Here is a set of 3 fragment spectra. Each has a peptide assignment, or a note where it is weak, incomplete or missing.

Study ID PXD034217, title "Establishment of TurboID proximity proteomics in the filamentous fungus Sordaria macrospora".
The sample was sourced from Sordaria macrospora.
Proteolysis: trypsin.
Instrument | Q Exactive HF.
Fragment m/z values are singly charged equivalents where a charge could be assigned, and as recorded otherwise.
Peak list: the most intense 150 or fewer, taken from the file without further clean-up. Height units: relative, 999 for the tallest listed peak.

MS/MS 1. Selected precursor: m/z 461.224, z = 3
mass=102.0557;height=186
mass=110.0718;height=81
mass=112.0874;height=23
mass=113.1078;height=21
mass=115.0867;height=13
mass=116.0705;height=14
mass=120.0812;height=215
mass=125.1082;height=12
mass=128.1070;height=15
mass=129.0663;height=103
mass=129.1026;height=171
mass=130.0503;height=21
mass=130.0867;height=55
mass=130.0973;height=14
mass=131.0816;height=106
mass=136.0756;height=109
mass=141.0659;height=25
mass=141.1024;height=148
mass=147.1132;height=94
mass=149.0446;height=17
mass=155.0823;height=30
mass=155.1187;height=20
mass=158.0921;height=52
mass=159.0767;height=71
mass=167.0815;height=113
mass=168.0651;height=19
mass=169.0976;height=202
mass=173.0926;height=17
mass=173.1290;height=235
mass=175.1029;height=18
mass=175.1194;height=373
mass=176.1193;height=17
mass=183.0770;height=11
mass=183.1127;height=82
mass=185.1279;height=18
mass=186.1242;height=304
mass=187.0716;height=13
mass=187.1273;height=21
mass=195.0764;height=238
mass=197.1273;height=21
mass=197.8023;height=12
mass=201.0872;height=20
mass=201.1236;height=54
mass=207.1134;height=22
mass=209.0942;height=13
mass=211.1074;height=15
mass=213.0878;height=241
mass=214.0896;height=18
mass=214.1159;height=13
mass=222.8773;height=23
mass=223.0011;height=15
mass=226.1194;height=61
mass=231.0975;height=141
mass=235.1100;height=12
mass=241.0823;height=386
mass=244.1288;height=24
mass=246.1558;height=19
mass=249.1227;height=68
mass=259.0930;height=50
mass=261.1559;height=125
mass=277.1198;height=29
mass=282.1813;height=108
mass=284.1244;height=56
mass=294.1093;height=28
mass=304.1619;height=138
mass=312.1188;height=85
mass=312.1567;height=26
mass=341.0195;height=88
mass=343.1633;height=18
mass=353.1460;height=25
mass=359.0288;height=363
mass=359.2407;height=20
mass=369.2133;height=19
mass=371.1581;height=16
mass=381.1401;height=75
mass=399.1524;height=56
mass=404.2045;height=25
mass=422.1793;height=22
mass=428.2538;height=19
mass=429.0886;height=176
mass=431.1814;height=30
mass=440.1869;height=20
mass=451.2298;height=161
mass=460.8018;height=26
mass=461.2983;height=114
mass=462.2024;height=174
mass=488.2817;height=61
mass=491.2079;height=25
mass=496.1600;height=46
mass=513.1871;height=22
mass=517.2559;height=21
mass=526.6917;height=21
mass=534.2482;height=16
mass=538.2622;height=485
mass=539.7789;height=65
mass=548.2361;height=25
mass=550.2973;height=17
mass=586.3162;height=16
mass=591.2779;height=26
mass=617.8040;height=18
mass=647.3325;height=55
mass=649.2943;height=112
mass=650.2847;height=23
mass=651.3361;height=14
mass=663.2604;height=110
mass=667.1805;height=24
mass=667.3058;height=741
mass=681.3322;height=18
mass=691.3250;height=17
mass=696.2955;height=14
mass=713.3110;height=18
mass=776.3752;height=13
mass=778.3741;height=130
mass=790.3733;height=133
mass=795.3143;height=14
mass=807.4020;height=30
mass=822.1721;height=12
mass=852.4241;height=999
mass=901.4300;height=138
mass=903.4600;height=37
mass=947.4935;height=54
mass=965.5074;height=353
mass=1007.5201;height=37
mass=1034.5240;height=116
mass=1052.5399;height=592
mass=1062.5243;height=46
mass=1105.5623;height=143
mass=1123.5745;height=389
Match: EEASLK[+57.0215]ESFER, fair, 75%
Ion assignments: 175.1194: y1, 304.1619: y2, 451.2298: y3, 226.1194: y3 2+, 538.2622: y4, 667.3058: y5, 852.4241: y6, 965.5074: y7, 1052.5399: y8, 1123.5745: y9, 259.0930: b2, 158.0921: y1-NH3, 649.2943: y5-H2O, 650.2847: y5-NH3, 947.4935: y7-H2O, 1034.5240: y8-H2O, 1105.5623: y9-H2O, 617.8040: y10-H2O 2+, 241.0823: b2-H2O, 312.1188: b3-H2O, 399.1524: b4-H2O, 102.0557: a1, 231.0975: a2, 131.0816: internal AS-CO, 141.0659: internal AS-H2O, 159.0767: internal AS, 173.0926: internal EA-CO, 173.1290: internal SL-CO, 183.0770: internal EA-H2O, 183.1127: internal SL-H2O, 201.0872: internal EA, 201.1236: internal SL, 207.1134: internal SF-CO, 235.1100: internal SF, 249.1227: internal FE-CO, 277.1198: internal FE, 428.2538: internal LK[+57.0215]E, 112.0874: imm(R-NH3), 120.0812: imm(F)

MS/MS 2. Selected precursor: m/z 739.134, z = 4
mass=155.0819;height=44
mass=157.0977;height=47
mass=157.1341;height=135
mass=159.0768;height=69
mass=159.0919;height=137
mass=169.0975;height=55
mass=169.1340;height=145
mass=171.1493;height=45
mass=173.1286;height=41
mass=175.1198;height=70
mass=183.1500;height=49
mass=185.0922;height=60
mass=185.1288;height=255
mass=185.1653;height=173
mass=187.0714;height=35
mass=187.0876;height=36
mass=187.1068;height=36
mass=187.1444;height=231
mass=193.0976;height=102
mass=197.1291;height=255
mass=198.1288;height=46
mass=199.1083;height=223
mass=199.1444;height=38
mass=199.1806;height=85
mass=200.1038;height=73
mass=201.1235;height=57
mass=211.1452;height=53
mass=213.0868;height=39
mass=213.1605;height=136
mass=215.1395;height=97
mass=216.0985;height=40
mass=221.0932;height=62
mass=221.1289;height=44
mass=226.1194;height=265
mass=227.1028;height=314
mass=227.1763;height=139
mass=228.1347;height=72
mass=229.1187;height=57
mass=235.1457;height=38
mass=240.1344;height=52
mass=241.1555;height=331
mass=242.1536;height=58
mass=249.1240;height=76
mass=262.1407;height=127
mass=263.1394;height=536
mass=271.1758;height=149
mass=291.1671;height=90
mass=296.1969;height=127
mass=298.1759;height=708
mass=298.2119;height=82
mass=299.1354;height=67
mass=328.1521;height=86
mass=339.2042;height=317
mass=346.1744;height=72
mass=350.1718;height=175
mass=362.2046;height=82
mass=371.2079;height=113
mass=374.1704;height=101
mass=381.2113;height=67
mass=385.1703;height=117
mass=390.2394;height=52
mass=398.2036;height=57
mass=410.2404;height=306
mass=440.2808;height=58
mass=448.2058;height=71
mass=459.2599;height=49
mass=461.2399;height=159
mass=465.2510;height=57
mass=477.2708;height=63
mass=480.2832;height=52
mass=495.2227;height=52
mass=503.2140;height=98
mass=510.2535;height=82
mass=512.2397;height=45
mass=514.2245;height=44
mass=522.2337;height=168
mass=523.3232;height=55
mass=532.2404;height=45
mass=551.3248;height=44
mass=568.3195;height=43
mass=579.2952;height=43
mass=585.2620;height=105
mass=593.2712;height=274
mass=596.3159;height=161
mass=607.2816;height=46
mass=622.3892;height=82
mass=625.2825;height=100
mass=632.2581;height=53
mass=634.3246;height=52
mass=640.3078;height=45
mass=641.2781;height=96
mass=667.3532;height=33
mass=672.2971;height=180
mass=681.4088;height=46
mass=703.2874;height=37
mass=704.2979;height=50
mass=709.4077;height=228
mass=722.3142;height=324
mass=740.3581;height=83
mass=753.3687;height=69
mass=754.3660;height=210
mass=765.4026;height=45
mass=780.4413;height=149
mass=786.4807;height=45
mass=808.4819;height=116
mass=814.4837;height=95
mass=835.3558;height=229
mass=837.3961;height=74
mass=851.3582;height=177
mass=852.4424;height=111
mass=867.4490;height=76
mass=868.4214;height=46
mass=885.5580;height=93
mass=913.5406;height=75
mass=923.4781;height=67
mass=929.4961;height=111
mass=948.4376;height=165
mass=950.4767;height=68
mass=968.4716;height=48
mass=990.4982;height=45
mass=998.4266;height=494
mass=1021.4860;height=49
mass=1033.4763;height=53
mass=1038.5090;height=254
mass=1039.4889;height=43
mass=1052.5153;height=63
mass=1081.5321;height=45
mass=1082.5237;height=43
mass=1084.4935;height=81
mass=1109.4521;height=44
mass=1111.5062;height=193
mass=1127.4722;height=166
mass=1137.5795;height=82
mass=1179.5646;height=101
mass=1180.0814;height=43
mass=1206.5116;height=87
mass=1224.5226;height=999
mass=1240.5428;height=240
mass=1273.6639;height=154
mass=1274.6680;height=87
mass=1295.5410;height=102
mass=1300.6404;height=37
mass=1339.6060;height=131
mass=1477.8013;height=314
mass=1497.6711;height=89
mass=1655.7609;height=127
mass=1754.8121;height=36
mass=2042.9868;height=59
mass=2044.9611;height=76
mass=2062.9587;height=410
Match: LAIAAGVPVVPGTEGAVETFEAVKDFTDK and a sodium ion in place of a proton (+21.982 Da), position not fixed by the fragments, tentative, 40%
Ion assignments: 262.1407: y2, 510.2535: y4, 625.2825: y5, 753.3687: y6, 852.4424: y7, 923.4781: y8, 1052.5153: y9, 1300.6404: y11, 2062.9587: y19, 1081.5321: y20 2+, 754.3660: y21 3+, 1179.5646: y22 2+, 185.1288: b2, 298.2119: b3, 440.2808: b5, 607.2816: y5-H2O, 2044.9611: y19-H2O, 157.1341: a2

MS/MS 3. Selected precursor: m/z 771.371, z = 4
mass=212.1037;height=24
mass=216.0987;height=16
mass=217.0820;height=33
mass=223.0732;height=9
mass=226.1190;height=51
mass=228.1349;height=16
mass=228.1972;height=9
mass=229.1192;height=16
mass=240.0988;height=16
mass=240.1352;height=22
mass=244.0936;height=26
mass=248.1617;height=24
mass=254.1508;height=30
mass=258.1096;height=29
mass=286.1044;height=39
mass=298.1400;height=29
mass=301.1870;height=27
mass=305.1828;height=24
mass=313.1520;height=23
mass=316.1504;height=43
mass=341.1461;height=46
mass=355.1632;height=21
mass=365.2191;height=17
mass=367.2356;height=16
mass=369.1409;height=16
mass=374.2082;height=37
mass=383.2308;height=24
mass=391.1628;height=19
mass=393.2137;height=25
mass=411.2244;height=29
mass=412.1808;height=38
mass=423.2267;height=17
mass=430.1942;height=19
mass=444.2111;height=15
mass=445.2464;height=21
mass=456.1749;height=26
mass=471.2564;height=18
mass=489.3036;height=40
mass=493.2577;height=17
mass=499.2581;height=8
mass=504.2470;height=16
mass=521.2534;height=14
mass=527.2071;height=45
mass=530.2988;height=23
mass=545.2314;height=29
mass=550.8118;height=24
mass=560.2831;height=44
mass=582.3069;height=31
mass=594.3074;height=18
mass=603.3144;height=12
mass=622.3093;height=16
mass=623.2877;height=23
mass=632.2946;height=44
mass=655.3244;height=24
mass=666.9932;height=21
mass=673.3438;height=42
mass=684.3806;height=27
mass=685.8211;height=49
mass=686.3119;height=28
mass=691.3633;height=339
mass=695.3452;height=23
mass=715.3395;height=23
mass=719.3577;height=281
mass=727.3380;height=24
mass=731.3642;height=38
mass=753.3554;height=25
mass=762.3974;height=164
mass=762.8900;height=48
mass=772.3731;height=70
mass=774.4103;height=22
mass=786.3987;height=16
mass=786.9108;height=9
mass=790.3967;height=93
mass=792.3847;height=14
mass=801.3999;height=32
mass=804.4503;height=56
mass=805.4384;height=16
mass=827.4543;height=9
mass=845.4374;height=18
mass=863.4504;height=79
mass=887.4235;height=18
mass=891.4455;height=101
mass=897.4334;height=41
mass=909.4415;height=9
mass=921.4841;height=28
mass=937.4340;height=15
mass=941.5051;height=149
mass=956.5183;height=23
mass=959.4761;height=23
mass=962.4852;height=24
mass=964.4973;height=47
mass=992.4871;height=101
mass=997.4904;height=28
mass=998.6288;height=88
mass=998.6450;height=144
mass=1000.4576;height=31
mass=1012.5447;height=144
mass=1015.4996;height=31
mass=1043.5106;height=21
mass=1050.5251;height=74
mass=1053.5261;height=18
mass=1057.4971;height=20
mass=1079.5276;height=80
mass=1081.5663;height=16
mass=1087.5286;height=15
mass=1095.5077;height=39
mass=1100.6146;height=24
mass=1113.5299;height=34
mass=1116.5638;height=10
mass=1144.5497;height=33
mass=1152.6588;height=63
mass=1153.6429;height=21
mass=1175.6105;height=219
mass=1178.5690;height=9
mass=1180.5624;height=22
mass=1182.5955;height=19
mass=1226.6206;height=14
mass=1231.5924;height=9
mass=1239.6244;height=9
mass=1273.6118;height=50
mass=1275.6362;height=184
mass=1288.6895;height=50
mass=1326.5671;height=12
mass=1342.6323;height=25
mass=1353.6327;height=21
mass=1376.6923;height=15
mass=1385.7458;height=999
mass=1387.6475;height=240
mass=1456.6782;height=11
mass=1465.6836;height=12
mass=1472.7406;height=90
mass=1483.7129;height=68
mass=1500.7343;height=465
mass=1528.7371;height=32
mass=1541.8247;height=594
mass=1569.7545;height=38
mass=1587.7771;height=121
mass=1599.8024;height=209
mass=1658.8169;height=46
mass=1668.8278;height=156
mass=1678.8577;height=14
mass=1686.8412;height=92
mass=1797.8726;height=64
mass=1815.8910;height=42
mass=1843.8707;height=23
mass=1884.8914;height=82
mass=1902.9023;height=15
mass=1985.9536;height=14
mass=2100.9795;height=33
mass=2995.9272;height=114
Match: KEGDDKPQVFENIVSESTS[+27.9949]TTAPTSSATK, tentative, 60% / KEGDDKPQVFENIVSESTST[+27.9949]TAPTSSATK, speculative, 10% / KEGDDKPQVFENIVSESTSTT[+27.9949]APTSSATK, speculative, 10%
Too few site-determining ions to place the modification firmly.
Protein match: Uncharacterized protein (SMACR_01282, A0A8S8ZXI4)
Ion assignments (best match): 248.1617: y2, 493.2577: y5, 594.3074: y6, 691.3633: y7, 762.3974: y8, 863.4504: y9, 964.4973: y10, 1079.5276: y11, 1180.5624: y12, 1043.5106: y20 2+, 430.1942: b4, 545.2314: b5, 997.4904: b9, 499.2581: b9 2+, 1144.5497: b10, 1273.6118: b11, 1387.6475: b12, 1500.7343: b13, 1599.8024: b14, 1686.8412: b15, 1815.8910: b16, 1902.9023: b17, 301.1870: y3-H2O, 673.3438: y7-H2O, 845.4374: y9-H2O, 423.2267: y9-H2O 2+, 1465.6836: y15-H2O, 240.1352: b2-H2O, 298.1400: b3-NH3, 412.1808: b4-H2O, 527.2071: b5-H2O, 753.3554: b7-NH3, 685.8211: b12-NH3 2+, 1483.7129: b13-NH3, 1668.8278: b15-H2O, 1797.8726: b16-H2O, 1884.8914: b17-H2O, 1985.9536: b18-H2O, 2100.9795: b19-H2O, 1116.5638: a10, 1472.7406: a13, 316.1504: internal VSE, 391.1628: internal FEN, 444.2111: internal PTSSA, 504.2470: internal QVFE, 715.3395: internal PQVFEN